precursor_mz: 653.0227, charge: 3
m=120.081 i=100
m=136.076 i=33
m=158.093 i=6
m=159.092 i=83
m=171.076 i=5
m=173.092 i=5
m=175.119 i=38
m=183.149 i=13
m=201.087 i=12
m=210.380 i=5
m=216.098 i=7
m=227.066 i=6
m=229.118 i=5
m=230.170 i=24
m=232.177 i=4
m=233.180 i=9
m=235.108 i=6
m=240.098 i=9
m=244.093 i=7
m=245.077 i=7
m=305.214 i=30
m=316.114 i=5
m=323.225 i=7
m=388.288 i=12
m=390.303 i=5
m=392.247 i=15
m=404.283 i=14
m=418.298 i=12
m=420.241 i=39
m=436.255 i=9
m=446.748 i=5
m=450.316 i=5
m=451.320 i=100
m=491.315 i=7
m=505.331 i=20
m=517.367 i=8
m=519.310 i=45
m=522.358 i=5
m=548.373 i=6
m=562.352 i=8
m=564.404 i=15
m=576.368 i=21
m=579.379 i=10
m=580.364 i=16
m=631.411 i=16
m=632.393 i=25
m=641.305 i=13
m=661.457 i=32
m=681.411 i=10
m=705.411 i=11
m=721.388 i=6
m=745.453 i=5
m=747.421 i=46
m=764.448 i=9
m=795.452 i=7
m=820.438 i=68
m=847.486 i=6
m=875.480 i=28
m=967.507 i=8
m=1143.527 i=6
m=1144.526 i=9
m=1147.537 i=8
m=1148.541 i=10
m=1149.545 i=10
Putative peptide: [TMTpro]-DVLDQWTNTEK[TMTpro] [very strong]
Modifications: a TMTpro tag on the N-terminus and a TMTpro tag on K11
Elemental formula: C74[13C]14H139N17[15N]4O28
Theoretical neutral mass: 1956.0450 Da
Precursor mass error: +0.7 ppm
Backbone bonds with an ion: 9 of 10
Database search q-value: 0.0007
What each peak is: imm. W 159.09, cleaved tag 305.21, a1 392.25, b1 420.24, y1 451.32, a2 491.32, b2 519.31, y2-18 562.35, y2 580.36, b3 632.39, y3 681.41, b4 747.42, y4 795.45, a5 847.49, b5 875.48
Looks chimeric with: [TMTpro]-SLAEDFAEQPIK[TMTpro], 3+, precursor 652.70. Ions: b2 505.33, y2 564.40, b3 576.37, y3 661.46, b4 705.41, b5 820.44, b6 967.51

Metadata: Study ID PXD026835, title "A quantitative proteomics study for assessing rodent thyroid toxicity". The sample is from Rattus norvegicus. Experimental condition: strain: Wistar (RjHan:WI), male; material: liver; fraction: 2. The protease used was trypsin. Data were collected with HCD fragmentation on Q Exactive HF.